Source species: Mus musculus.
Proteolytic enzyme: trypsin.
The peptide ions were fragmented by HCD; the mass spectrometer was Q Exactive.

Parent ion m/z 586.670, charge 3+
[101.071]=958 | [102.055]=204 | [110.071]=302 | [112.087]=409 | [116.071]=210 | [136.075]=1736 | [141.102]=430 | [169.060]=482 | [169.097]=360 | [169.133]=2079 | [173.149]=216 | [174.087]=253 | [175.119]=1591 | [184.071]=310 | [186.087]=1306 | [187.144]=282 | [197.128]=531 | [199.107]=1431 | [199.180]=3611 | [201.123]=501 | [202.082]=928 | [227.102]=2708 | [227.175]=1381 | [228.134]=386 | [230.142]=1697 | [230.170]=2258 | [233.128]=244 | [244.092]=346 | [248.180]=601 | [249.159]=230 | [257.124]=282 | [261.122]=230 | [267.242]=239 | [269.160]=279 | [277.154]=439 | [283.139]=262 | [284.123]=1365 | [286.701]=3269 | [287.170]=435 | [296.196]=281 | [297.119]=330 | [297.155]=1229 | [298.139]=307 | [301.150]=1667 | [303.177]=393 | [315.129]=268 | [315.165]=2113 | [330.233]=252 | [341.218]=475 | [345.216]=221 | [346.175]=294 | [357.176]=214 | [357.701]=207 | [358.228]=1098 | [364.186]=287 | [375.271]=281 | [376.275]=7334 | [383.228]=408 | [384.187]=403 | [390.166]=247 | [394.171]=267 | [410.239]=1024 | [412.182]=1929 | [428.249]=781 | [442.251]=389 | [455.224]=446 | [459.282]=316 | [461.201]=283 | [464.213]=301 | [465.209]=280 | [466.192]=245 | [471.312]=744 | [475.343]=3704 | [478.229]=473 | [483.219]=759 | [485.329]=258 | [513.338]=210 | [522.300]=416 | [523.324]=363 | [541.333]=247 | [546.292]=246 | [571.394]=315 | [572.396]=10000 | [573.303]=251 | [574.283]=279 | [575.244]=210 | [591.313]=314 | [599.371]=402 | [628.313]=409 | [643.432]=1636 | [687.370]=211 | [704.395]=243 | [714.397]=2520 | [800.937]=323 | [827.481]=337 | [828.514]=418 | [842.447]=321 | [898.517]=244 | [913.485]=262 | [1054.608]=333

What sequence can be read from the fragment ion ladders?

Given a precursor m/z of 586.670 and a charge of 3+, the neutral mass equals 1756.988 Da.

y series, reading in from the C-terminus, initial value water plus a proton (19.018):
y1 376.275: +357.257 = K(+229.16)
y2 475.343: +99.068 = V
y3 572.396: +97.053 = P
y4 643.432: +71.036 = A
y6 828.514: +185.082 = a gap that could be A + N, or G + Q
y8 1054.608: +226.094 = a gap that could be E + P
Going from the last y ion to the whole peptide (MH+): 703.39 = an unread stretch

Stepping through the b ions from the N-terminus, beginning from a proton (1.007):
b2 227.175: +226.168 = maybe L/I + L/I
b3 341.218: +114.043 = N
b4 428.249: +87.031 = S
b5 541.333: +113.084 = L/I
b6 704.395: +163.062 = Y

Combined: [226.168 Da]NSLY[226.094 Da][185.082 Da]APVK(tmt). These steps give only the mass of each gap. I and L are not distinguished.

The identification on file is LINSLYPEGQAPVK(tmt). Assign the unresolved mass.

Gap 226.168 -> LI (226.168)
Gap 226.094 -> PE (226.095)
Gap 185.082 -> GQ (185.080)
The whole peptide comes to 1756.993 Da, against 1756.988 measured.

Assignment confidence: confident, 99%
Peak identities:
101.071,Imm-Q
102.055,Imm-E
136.075,Imm-Y
141.102,internal-AP-CO
169.097,internal-AP
169.133,internal-PV-CO
174.087,internal-NS-CO
184.071,internal-NS-H2O
186.087,internal-GQ
197.128,internal-PV
199.107,internal-PE-CO
199.180,a2+
201.123,internal-SL
202.082,internal-NS
227.102,internal-PE
227.175,b2+
228.134,internal-IN
230.170,tag ion
233.128,internal-YP-CO
249.159,internal-LY-CO
257.124,internal-GQA
261.122,internal-YP
277.154,internal-LY
284.123,internal-PEG
286.701,y3++
297.119,internal-EGQ-H2O
297.155,internal-QAP
315.129,internal-EGQ
315.165,internal-INS
341.218,b3+
346.175,internal-SLY-H2O
364.186,internal-SLY
376.275,y1+
390.166,internal-YPE
410.239,b4-H2O+
412.182,internal-PEGQ
428.249,b4+
475.343,y2+
478.229,internal-NSLY
483.219,internal-PEGQA
513.338,a5+
523.324,b5-H2O+
541.333,b5+
572.396,y3+
643.432,y4+
687.370,b6-NH3+
704.395,b6+
828.514,y6+
1054.608,y8+